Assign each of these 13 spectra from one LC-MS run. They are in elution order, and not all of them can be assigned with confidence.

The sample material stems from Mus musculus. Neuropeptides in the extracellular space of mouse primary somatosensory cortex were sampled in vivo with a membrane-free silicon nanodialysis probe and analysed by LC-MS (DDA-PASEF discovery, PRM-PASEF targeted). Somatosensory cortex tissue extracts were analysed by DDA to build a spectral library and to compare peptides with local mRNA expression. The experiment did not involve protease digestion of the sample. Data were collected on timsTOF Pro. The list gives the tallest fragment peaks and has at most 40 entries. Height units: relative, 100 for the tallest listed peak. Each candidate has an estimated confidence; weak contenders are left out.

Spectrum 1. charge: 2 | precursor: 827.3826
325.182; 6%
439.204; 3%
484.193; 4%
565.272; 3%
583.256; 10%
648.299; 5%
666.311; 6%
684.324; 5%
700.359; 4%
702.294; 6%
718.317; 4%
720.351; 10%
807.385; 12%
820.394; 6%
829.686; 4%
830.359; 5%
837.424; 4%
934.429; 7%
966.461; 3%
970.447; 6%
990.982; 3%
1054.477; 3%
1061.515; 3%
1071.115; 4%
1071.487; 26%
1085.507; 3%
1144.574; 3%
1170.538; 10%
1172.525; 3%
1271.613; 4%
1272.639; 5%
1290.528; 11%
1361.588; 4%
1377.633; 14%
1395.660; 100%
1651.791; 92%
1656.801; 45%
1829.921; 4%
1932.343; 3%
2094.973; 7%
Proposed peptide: EEPQVTYSKQETQS (0.90)
Fragment assignments: 565.272 b5-H2O; 666.311 b6-H2O; 684.324 b6; 720.351 y6; 807.385 y7; 830.359 b7-NH3; 934.429 b8; 970.447 y8; 1054.477 y9-NH3; 1071.487 y9; 1395.660 y12

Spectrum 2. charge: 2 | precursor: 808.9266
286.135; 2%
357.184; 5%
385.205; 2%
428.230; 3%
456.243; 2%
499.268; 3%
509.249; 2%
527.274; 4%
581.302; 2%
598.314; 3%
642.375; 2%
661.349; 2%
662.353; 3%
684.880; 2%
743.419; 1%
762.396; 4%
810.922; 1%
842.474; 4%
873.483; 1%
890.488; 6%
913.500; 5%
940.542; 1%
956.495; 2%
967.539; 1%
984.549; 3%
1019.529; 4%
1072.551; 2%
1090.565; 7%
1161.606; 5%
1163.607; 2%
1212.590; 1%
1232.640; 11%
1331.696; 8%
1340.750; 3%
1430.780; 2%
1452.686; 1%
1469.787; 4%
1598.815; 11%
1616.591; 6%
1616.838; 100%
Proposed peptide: EGVVAAAEKTKQGVTE (0.99)
Fragment assignments: 286.135 b3; 385.205 b4; 428.230 b9++; 456.243 b5; 527.274 b6; 581.302 y11++; 598.314 b7; 661.349 y6; 684.880 b14++; 762.396 y7; 890.488 y8; 956.495 b10; 1019.529 y9; 1072.551 y10-H2O; 1090.565 y10; 1161.606 y11; 1232.640 y12; 1331.696 y13; 1430.780 y14; 1469.787 b15; 1616.838 prec

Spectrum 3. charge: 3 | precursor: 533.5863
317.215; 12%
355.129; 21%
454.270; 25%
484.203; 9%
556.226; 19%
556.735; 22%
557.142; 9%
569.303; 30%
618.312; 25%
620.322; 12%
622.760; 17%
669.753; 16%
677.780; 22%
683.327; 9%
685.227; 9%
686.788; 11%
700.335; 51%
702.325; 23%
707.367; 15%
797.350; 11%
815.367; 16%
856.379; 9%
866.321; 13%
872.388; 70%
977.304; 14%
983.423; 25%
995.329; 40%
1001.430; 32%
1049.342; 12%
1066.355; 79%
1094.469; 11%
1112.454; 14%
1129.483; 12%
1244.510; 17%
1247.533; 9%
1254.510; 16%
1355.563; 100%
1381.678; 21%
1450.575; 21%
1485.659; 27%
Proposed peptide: LLQDQEGDMDHGLK (0.99)
Fragment assignments: 317.215 y3; 454.270 y4; 556.735 y10-NH3++; 569.303 y5; 622.760 y11++; 677.780 y12-H2O++; 686.788 y12++; 700.335 y6; 797.350 y7-H2O; 815.367 y7; 872.388 y8; 983.423 y9-H2O; 1001.430 y9; 1112.454 y10-NH3; 1129.483 y10; 1244.510 y11; 1485.659 y13

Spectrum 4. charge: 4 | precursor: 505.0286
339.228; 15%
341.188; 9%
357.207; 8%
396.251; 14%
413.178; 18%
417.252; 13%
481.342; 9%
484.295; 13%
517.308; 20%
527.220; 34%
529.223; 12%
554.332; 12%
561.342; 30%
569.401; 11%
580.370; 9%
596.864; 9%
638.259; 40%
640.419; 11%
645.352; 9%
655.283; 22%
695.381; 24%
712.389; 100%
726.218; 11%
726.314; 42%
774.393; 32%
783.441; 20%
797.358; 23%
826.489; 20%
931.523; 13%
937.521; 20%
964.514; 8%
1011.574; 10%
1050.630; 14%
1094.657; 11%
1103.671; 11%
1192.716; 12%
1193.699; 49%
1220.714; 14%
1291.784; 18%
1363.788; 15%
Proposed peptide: ARQKLDPKIAVAAQNCYK (0.90)
Fragment assignments: 413.178 y3; 484.295 b4; 517.308 b9-NH3++; 527.220 y4; 561.342 b10++; 638.259 y5-NH3; 655.283 y5; 695.381 b6-NH3; 726.314 y6; 797.358 y7; 964.514 y17-H2O++; 1050.630 b9; 1103.671 b10-H2O; 1220.714 b11; 1291.784 b12

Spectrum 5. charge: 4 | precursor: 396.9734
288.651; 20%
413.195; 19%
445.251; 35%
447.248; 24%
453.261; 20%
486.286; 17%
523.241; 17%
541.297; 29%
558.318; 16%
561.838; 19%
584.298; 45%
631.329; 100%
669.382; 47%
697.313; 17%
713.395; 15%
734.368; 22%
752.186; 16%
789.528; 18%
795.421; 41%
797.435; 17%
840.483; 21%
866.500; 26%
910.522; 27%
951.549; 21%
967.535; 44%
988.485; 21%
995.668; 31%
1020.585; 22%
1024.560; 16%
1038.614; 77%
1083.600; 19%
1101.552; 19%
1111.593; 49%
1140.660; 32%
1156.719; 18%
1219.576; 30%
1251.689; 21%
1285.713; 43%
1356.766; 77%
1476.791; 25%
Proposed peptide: [Acetyl]-SVAGLKKQFHKATQ (0.90)
Fragment assignments: 447.248 y4; 558.318 y9++; 669.382 b12++; 1285.713 y11; 1356.766 y12

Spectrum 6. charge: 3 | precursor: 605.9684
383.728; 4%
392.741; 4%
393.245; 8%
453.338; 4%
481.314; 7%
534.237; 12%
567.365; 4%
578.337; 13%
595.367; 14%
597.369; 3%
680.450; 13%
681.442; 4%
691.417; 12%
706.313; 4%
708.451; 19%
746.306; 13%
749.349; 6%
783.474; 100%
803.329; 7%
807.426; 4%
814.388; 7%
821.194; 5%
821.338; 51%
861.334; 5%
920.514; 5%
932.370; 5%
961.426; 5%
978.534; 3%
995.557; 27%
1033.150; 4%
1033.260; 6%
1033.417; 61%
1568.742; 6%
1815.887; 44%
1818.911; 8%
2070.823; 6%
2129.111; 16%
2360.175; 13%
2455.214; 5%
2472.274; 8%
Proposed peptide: TADFRDDPDPRKVNLG (0.90)
Fragment assignments: 383.728 y7-NH3++; 595.367 int. PRKVN; 706.313 b6; 708.451 int. PRKVNL; 783.474 y7; 803.329 b7-H2O; 814.388 b14++; 821.338 b7; 978.534 y9-NH3; 995.557 y9; 1033.417 b9; 1815.887 prec

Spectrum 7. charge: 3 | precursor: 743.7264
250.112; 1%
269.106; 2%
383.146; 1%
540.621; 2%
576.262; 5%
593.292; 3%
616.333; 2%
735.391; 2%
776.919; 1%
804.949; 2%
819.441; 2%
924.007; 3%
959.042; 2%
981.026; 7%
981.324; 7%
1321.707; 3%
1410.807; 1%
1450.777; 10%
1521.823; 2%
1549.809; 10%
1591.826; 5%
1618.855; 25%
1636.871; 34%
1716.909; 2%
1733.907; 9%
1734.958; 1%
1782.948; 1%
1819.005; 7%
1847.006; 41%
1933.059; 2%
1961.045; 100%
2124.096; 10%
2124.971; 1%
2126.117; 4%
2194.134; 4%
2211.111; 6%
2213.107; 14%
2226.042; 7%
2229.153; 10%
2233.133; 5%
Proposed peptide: PEKRPFERLPAEVSPINYS (0.90)
Fragment assignments: 576.262 y5-NH3; 593.292 y5; 924.007 b16++; 981.026 b17++; 1450.777 b12; 1618.855 b14-H2O; 1636.871 b14; 1716.909 b15-NH3; 1733.907 b15; 1819.005 a16; 1847.006 b16; 1933.059 a17; 1961.045 b17; 2124.096 b18; 2229.153 prec

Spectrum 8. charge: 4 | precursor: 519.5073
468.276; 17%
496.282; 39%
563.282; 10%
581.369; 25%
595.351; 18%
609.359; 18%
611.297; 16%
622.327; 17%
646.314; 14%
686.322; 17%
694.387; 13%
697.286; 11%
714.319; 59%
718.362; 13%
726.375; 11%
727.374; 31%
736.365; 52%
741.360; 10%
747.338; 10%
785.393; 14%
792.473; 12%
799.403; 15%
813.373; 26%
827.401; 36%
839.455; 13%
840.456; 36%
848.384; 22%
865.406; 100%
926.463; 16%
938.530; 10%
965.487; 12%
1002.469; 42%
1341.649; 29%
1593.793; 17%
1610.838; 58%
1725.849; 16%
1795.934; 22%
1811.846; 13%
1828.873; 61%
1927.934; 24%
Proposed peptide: FVCDIRPEIHENYRING (0.99)
Fragment assignments: 496.282 int. IRPE; 622.327 y5; 736.365 y6; 848.384 y7-NH3; 865.406 y7; 1002.469 y8; 1341.649 y11; 1593.793 y13-NH3; 1610.838 y13; 1725.849 y14; 1811.846 y15-NH3; 1828.873 y15; 1927.934 y16

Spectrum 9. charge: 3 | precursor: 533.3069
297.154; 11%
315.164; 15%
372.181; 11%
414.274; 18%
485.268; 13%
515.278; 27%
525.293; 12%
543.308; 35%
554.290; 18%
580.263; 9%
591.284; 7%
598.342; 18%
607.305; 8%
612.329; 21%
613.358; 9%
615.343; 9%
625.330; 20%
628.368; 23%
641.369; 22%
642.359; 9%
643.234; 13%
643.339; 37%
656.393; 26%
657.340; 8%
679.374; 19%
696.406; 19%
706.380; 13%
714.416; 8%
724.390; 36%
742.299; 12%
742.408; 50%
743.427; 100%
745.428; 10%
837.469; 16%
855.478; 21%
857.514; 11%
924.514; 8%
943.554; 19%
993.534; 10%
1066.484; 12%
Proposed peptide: EKLGGSAVISLEGKPL (0.90)
Fragment assignments: 297.154 int. EGK-H2O; 315.164 int. EGK; 414.274 y4; 485.268 b5; 525.293 y5-H2O; 543.308 y5; 554.290 b6-H2O; 612.329 b13-H2O++; 615.343 a7; 625.330 b7-H2O; 643.339 b7; 656.393 y6; 724.390 b8-H2O; 742.408 b8; 743.427 y7; 837.469 b9-H2O; 855.478 b9; 924.514 b10-H2O

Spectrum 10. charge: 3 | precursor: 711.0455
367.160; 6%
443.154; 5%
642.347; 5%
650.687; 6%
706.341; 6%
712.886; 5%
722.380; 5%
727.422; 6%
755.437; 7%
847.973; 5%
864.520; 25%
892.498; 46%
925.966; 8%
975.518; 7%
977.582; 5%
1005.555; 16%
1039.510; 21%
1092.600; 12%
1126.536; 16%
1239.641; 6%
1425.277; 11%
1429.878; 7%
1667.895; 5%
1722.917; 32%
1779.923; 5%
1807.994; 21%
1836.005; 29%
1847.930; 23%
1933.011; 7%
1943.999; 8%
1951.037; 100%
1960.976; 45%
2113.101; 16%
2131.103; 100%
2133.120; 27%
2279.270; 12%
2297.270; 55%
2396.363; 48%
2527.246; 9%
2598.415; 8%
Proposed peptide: GLLSDRLHISPDRVYINY (0.99)
Fragment assignments: 642.347 b6; 722.380 b13-NH3++; 755.437 b7; 892.498 b8; 975.518 b17++; 1039.510 y8; 1092.600 b10; 1126.536 y9; 1239.641 y10; 1722.917 b15; 1807.994 a16; 1836.005 b16; 1847.930 y15; 1933.011 b17-NH3; 1943.999 y16-NH3; 1960.976 y16; 2131.103 prec

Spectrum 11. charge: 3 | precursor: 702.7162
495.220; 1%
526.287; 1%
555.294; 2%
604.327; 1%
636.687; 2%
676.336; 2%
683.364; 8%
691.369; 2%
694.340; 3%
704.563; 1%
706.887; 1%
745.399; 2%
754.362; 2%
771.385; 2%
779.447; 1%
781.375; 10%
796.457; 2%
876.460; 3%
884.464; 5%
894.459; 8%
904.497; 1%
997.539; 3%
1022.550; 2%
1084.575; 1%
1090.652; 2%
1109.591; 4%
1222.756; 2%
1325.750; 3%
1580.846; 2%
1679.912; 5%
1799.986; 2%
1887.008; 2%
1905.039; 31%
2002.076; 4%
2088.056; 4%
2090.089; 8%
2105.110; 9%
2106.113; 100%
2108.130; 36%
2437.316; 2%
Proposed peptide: SNPKVMNLISKLSAKFGGQS (0.99)
Fragment assignments: 495.220 y5; 526.287 b5; 555.294 y11++; 676.336 y7-H2O; 694.340 y7; 706.887 b13++; 754.362 b7-NH3; 771.385 b7; 781.375 y8; 876.460 y9-H2O; 884.464 b8; 894.459 y9; 904.497 y17++; 997.539 b9; 1022.550 y10; 1084.575 b10; 1109.591 y11; 1325.750 b12; 1580.846 y15; 1679.912 y16; 1887.008 y18-H2O; 1905.039 y18; 2002.076 y19-NH3; 2106.113 prec

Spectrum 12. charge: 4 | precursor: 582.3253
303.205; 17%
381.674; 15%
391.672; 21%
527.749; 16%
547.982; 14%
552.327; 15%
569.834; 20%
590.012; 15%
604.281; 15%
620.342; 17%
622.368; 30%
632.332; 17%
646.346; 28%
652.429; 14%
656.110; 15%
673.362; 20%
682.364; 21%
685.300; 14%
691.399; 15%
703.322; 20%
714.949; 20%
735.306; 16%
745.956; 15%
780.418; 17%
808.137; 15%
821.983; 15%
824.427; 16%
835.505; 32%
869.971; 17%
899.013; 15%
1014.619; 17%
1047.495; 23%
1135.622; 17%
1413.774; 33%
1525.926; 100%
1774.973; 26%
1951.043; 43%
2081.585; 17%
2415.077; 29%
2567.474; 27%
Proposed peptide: YFGSGFAAPFFIVRHQLLKK (0.60)
Fragment assignments: 714.949 y11++; 1525.926 y12

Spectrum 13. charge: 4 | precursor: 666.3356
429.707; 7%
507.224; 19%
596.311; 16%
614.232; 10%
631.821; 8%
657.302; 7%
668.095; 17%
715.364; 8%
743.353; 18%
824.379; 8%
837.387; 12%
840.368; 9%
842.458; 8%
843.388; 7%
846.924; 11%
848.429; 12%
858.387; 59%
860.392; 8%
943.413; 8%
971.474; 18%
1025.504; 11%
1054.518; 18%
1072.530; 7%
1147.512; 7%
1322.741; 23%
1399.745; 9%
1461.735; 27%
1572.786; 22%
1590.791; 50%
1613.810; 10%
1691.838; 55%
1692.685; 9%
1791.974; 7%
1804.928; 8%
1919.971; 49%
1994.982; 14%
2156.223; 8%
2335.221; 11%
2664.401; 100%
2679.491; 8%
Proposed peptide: EIRNTEDLTEEWLREKLGFFH (0.90)
Fragment assignments: 429.707 b7++; 507.224 y4; 596.311 b5-H2O; 657.302 b11-NH3++; 743.353 b6; 840.368 b7-H2O; 858.387 b7; 971.474 b8; 1054.518 b9-H2O; 1072.530 b9; 1461.735 y11; 1572.786 y12-H2O; 1590.791 y12; 1691.838 y13; 1804.928 y14; 1919.971 y15